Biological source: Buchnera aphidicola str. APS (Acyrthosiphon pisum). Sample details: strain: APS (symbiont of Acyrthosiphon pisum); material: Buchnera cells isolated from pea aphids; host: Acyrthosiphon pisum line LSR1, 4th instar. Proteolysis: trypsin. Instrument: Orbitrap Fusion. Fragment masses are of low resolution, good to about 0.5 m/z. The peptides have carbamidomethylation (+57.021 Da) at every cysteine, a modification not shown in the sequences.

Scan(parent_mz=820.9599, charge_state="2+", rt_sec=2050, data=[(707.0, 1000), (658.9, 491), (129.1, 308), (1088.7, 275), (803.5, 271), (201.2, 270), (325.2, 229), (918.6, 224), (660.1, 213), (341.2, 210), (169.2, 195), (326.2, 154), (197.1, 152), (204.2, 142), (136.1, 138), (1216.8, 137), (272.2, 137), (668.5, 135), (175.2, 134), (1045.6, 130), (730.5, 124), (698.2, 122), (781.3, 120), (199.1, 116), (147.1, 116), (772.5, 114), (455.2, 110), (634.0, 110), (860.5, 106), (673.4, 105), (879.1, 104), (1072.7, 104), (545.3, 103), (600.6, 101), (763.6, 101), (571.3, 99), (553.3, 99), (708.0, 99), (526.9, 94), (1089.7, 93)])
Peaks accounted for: y(1)-H2O (129.1), y(1) (147.1), a(2) (201.2), y(2) (204.2), b(3) (326.2), y(3) (341.2), b(5) or y(5) (553.3), y(6) (668.5), y(13)^2+ (707.0), y(14)^2+ or y(7)-H2O (763.6), b(8) (860.5), y(8) (918.6), y(10) (1088.7), y(10) 13C (1089.7), y(11) (1216.8)
Best hit: DLPVQGIHIDLVHGK
Estimated confidence: 99%
Could also be: none found
Mass error: +0.4 ppm
Share of listed intensity explained: 48%
Bonds covered: 10 of 14
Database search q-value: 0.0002
Protein: 5-methyltetrahydropteroyltriglutamate--homocysteine methyltransferase (metE, P57142)
Position in protein: 253-267
Measured neutral mass: 1639.905 Da
Residues whose order the peaks leave open: D1-L2, G6-I7, D10-V12